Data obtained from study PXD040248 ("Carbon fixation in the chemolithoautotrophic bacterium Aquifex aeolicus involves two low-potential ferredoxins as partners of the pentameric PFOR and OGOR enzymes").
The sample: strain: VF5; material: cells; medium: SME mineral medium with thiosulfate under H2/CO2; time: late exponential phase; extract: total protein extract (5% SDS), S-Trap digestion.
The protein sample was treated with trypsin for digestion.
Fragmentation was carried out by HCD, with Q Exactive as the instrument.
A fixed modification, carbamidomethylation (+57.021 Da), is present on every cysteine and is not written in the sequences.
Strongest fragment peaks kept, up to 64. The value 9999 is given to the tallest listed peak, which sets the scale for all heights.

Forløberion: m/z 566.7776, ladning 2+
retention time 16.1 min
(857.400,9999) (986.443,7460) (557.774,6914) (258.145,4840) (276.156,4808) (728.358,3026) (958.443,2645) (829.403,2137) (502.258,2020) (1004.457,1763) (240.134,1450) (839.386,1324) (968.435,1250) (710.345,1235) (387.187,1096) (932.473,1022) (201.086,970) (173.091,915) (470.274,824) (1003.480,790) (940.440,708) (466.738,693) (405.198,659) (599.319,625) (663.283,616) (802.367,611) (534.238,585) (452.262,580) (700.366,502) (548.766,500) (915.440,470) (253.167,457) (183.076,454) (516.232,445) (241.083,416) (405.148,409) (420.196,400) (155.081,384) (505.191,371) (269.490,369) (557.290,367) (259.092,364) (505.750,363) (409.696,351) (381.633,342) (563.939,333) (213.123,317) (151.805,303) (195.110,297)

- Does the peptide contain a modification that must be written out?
  Modifications to report: none.

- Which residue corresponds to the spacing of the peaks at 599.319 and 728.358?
  Observed difference: 129.039. Matching residue: glutamate (E). Residue mass: 129.043.

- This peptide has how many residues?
  Residue count: 9.

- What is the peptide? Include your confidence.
  EALREEEEK - 99%

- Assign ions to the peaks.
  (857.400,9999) [b7] (986.443,7460) [b8] (557.774,6914) [precursor-H2O^2] (258.145,4840) [y2-H2O] (276.156,4808) [y2] (728.358,3026) [b6] (958.443,2645) [a8] (829.403,2137) [a7] (502.258,2020) [y8^2] (1004.457,1763) [?] (240.134,1450) [?] (839.386,1324) [b7-H2O] (968.435,1250) [b8-H2O] (710.345,1235) [b6-H2O] (387.187,1096) [y3-H2O] (932.473,1022) [y7] (201.086,970) [b2] (173.091,915) [a2] (470.274,824) [b4] (1003.480,790) [?] (940.440,708) [?] (466.738,693) [y7^2] (405.198,659) [y3] (599.319,625) [b5] (663.283,616) [y5] (802.367,611) [?] (534.238,585) [y4] (452.262,580) [b4-H2O] (700.366,502) [a6] (548.766,500) [?] (915.440,470) [y7-NH3] (253.167,457) [?] (183.076,454) [b2-H2O] (516.232,445) [y4-H2O] (241.083,416) [int. EE-H2O] (405.148,409) [?] (420.196,400) [b7-H2O^2] (155.081,384) [?] (505.191,371) [?] (269.490,369) [?] (557.290,367) [?] (259.092,364) [int. EE] (505.750,363) [?] (409.696,351) [?] (381.633,342) [?] (563.939,333) [?] (213.123,317) [?] (151.805,303) [?] (195.110,297) [?]

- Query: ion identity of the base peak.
  m/z 857.400 is identified as b7, representing the first 7 residues (EALREEE), charge 1+.

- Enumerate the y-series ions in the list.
  y2, y3, y4, y5, y7 and y8.